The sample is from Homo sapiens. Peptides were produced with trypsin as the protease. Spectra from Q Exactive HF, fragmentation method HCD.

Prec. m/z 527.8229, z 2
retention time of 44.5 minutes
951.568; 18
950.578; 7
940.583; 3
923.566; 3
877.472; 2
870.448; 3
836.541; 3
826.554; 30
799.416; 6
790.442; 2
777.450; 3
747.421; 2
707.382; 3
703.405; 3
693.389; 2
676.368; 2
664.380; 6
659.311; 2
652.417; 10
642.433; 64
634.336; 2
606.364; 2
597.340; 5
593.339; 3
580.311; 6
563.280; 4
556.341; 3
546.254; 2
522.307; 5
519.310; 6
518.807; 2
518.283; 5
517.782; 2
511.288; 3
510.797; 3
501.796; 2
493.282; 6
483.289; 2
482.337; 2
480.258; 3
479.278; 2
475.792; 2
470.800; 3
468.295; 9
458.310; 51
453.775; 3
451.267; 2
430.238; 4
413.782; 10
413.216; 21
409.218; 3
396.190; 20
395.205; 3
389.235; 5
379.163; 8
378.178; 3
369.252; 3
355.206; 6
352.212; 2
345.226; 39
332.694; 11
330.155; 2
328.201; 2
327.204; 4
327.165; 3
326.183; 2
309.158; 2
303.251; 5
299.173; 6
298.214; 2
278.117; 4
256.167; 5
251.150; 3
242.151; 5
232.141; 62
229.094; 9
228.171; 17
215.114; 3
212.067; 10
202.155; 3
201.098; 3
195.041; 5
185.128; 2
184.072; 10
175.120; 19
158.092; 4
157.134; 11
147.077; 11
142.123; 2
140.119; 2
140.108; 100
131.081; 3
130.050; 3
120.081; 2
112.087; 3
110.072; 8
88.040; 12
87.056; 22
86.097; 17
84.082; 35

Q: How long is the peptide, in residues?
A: The peptide is 8 residues long.

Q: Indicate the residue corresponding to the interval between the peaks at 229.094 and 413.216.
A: It works out to 184.122, which fits lysine (K) with propionylation (residue mass 184.121).

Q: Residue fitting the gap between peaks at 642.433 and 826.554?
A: The gap equals 184.121 and corresponds to lysine (K) with propionylation, which has a residue mass of 184.121.

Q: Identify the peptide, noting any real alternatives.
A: NNK[Propionyl]K[Propionyl]LLGR
How sure: probable, 90%
Competing matches: none

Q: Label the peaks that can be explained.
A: {"86.097": "imm L/I", "87.056": "a1", "112.087": "imm R-NH3", "158.092": "y1-NH3", "175.120": "y1", "201.098": "a2", "212.067": "b2-NH3", "215.114": "y2-NH3", "229.094": "b2", "232.141": "y2", "298.214": "int(K[Propionyl]L)", "299.173": "b4²⁺", "328.201": "y3-NH3", "345.226": "y3", "369.252": "int(K[Propionyl]K[Propionyl])", "395.205": "b3-H2O", "396.190": "b3-NH3", "413.216": "b3", "413.782": "y6²⁺", "458.310": "y4", "470.800": "y7²⁺", "482.337": "int(K[Propionyl]K[Propionyl]L)", "519.310": "precursor-NH3²⁺", "580.311": "b4-NH3", "597.340": "b4", "642.433": "y5", "826.554": "y6", "923.566": "y7-NH3"}